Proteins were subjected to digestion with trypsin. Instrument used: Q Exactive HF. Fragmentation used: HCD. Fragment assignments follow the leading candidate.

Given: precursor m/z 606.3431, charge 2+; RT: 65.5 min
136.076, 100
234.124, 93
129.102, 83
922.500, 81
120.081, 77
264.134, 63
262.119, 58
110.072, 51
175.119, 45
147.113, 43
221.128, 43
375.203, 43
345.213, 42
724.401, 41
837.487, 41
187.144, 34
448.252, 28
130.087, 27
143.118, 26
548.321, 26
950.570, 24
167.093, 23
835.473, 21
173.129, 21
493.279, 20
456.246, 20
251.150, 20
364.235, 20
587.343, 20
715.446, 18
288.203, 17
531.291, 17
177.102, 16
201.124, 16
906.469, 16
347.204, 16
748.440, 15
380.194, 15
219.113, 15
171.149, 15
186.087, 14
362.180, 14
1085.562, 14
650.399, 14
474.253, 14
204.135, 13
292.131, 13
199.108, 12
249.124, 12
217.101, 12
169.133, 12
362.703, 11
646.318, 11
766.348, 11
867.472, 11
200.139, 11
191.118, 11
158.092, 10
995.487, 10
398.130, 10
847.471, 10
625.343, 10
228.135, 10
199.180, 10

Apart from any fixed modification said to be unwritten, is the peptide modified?
No, none.

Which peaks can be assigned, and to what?
147.113: y1, 345.213: y3, 474.253: y4, 587.343: y5, 724.401: y6, 362.703: y6^2, 837.487: y7, 950.570: y8, 262.119: b2, 375.203: b3, 625.343: b5, 867.472: b7, 129.102: y1-18, 130.087: y1-17, 456.246: y4-18, 234.124: a2, 347.204: a3, 362.180: int(HIE-18), 364.235: int(IIH), 380.194: int(HIE), 493.279: int(IHIE), 110.072: imm H, 120.081: imm F

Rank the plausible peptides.
1. NFIIHIEPTK	near certain

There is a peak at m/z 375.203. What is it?
The ion b3 gives the peak at m/z 375.203; it corresponds to the first 3 residues (NFI), charge 1+.

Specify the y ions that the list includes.
y1, y3, y4, y5, y6, y7 and y8.

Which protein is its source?
[histone H3]-trimethyl-L-lysine(9) demethylase (GEV33_014301, A0A8J6L4W3), residues 12 to 21.